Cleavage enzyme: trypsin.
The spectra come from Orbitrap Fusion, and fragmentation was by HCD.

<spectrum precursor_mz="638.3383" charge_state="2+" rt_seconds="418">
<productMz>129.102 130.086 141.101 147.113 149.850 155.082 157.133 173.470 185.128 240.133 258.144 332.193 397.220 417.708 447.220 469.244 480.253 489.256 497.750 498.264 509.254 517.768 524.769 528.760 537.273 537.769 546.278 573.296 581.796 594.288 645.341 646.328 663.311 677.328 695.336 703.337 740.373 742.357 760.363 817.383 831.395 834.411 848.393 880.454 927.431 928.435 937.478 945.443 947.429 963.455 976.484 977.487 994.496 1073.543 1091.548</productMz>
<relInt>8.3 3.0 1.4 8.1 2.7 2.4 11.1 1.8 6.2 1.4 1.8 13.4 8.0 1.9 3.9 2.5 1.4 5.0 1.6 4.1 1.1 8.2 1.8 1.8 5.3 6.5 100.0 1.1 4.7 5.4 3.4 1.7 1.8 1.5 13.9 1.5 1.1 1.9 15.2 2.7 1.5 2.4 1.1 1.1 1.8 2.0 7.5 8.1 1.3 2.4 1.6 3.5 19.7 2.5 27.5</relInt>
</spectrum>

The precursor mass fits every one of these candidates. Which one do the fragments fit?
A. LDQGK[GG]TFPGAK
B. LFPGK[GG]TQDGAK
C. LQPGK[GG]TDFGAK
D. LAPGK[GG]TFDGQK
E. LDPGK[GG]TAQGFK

Option D. Compare the matched b and y ions: 2 for A, 2 for B, 7 for C, 13 for D and 2 for E.

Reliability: 99%
Marked peaks: y1 +K (147.113), y3 +GQ (332.193), y4 +D (447.220), y5 +F (594.288), y6 +T (695.336), y7 +K[GG] (937.478), y7²⁺ (469.244), y8 +G (994.496), y8²⁺ (497.750), y9 +P (1091.548), y9²⁺ (546.278), y10²⁺ +A (581.796), b2 +LA (185.128), y1-H2O (129.102), y1-NH3 (130.086), y2-NH3 (258.144), y6-H2O (677.328), y8-H2O (976.484), y9-H2O (1073.543), y9-H2O²⁺ (537.273), y9-NH3²⁺ (537.769), a2 (157.133), internal-PG (155.082), internal-PGK[GG] (397.220), internal-PGK[GG]T (498.264), internal-PGK[GG]TFD (760.363)